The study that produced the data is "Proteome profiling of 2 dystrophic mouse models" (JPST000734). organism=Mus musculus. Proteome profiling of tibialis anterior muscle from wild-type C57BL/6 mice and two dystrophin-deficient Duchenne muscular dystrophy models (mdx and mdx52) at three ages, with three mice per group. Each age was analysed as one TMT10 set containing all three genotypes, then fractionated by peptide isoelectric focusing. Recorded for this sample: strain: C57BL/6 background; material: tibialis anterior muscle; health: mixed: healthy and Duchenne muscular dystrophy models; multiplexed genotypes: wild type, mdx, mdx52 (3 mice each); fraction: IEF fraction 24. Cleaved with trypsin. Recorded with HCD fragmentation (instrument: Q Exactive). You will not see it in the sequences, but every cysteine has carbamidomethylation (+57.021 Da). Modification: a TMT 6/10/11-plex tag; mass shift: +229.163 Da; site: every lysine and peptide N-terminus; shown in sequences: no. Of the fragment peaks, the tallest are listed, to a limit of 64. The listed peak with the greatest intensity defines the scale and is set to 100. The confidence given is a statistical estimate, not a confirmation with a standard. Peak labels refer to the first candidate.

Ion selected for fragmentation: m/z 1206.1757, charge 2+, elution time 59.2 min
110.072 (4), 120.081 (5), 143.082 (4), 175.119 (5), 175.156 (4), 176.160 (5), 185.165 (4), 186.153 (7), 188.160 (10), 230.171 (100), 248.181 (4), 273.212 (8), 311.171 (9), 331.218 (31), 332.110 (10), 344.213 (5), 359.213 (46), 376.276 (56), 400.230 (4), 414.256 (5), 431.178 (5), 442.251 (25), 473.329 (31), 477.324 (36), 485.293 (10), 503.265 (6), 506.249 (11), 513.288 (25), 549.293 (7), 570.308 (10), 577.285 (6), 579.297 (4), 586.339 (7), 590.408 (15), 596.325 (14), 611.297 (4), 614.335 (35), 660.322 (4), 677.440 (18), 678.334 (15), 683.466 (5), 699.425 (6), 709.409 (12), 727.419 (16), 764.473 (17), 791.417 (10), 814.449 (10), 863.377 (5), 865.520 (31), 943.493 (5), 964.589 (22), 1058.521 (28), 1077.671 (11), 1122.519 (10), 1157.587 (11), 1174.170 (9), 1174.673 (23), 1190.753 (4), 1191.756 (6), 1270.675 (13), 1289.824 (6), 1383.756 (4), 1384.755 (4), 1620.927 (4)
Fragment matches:
- 376.276: y1 +K
- 477.324: y2 +T
- 590.408: y3 +L
- 677.440: y4 +S
- 764.473: y5 +S
- 865.520: y6 +T
- 964.589: y7 +V
- 1077.671: y8 +I
- 1190.753: y9 +I
- 1289.824: y10 +V
- 1620.927: y13 +SED
- 359.213: b1 +E
- 506.249: b2 +M(+15.99)
- 577.285: b3 +A
- 678.334: b4 +T
- 791.417: b5 +I
- 1122.519: b8 +SED
- 442.251: b2-64
- 513.288: b3-64
- 614.335: b4-64
- 660.322: b4-18
- 727.419: b5-64
- 814.449: b6-64
- 943.493: b7-64
- 1058.521: b8-64
- 1157.587: b9-64
- 1270.675: b10-64
- 1383.756: b11-64
- 331.218: a1
- 549.293: a3
- 1174.170: prec-64^2
- 332.110: SED internal
- 431.178: SEDV internal
- 230.171: intact tag
- 1174.673: prec-64^2 M+1
- 1191.756: y9 M+1
- 1384.755: b11-64 M+1
Plausible peptides: {"EM(+15.99)ATISEDVIIVTSSLTK": 0.99}
Calculated monoisotopic mass: 2410.3282 Da; Precursor mass error: +3.6 ppm; Backbone bonds with an ion: 15 of 17; Source protein: Coatomer subunit gamma-2 (Copg2, Q9QXK3); Location: 94-111; Organism: Mus musculus; Order not fixed by the main ion series: S6-D8